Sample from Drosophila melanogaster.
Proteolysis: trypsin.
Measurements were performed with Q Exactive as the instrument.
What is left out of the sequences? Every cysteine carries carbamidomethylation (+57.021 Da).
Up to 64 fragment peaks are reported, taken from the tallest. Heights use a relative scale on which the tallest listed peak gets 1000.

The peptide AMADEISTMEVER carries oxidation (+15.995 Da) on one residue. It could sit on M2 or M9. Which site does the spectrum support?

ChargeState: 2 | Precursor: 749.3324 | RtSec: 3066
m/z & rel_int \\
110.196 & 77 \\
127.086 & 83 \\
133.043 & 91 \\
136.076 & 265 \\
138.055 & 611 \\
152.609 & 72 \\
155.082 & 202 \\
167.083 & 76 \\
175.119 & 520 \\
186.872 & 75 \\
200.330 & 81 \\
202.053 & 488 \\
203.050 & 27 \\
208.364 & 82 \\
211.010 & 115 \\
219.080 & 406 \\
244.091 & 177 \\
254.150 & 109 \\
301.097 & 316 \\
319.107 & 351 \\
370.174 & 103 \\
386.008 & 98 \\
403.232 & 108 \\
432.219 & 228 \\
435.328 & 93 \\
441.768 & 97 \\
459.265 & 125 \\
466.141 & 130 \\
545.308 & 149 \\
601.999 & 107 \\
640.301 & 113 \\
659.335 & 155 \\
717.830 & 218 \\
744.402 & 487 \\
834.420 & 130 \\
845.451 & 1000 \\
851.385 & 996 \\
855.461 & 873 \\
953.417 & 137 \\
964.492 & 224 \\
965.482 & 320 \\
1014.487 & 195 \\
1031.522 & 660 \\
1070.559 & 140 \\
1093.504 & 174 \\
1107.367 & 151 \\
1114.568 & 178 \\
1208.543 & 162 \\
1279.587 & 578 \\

The modification sits at M2, so the peptide is AM[Oxidation]ADEISTMEVER. Compatible with b2+ at 219.080, y7+ at 851.385 and y11+ at 1279.587: M2. Not compatible: M9.

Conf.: high
Marked peaks: [(155.082, "b2-CH4SO+"), (175.119, "y1+"), (219.080, "b2+"), (403.232, "y3+"), (640.301, "y11++"), (851.385, "y7+"), (964.492, "y8+"), (1093.504, "y9+"), (1208.543, "y10+"), (1279.587, "y11+")]